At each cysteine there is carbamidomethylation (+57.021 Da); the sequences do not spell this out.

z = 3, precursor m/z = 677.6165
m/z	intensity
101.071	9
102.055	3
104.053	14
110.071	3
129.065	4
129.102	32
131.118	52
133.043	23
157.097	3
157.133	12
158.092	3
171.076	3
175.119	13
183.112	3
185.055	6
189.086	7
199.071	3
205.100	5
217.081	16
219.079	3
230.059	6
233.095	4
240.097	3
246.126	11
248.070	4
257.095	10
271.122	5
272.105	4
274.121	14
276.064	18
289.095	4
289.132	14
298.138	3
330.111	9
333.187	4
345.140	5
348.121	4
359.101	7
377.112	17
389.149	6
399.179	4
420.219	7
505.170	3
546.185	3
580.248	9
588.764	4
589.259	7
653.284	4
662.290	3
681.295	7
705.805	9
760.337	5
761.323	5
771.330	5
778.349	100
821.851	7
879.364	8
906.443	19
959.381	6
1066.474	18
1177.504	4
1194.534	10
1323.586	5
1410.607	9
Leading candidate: LCDTMSEQCKPTCSGTR
Match probability: 0.99
PTMs: only the fixed ones | Calculated monoisotopic mass: 2029.8326 Da | Precursor mass error: -2.4 ppm | Matched intensity: 76% | Bonds covered: 15 of 16 | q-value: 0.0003
Peak assignments:
101.071	9	immonium Q
102.055	3	immonium E
104.053	14	immonium M
110.071	3	?
129.065	4	?
129.102	32	?
131.118	52	?
133.043	23	immonium C(cam)
157.097	3	?
157.133	12	?
158.092	3	y1-17
171.076	3	?
175.119	13	y1
183.112	3	?
185.055	6	?
189.086	7	DT-28 internal
199.071	3	DT-18 internal
205.100	5	TM-28 internal
217.081	16	DT internal
219.079	3	MS internal
230.059	6	CS-18 internal
233.095	4	TM internal
240.097	3	?
246.126	11	a2
248.070	4	CS internal
257.095	10	?
271.122	5	?
272.105	4	?
274.121	14	b2
276.064	18	CD internal
289.095	4	QC internal
289.132	14	CK internal
298.138	3	?
330.111	9	DTM-18 internal
333.187	4	y3
345.140	5	SEQ internal
348.121	4	DTM internal
359.101	7	CDT-18 internal
377.112	17	CDT internal
389.149	6	b3
399.179	4	?
420.219	7	y4
505.170	3	SEQC internal
546.185	3	?
580.248	9	y5
588.764	4	y10-18^2
589.259	7	y10-17^2
653.284	4	y11-18^2
662.290	3	y11^2
681.295	7	y6
705.805	9	y12^2
760.337	5	y7-18
761.323	5	y7-17
771.330	5	y13^2
778.349	100	y7
821.851	7	y14^2
879.364	8	y15^2
906.443	19	y8
959.381	6	y16^2
1066.474	18	y9
1177.504	4	y10-17
1194.534	10	y10
1323.586	5	y11
1410.607	9	y12

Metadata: The sample is from Rattus norvegicus. The sample: method: nanoLC-MS/MS, data-dependent acquisition, label-free. The peptides result from digestion with trypsin.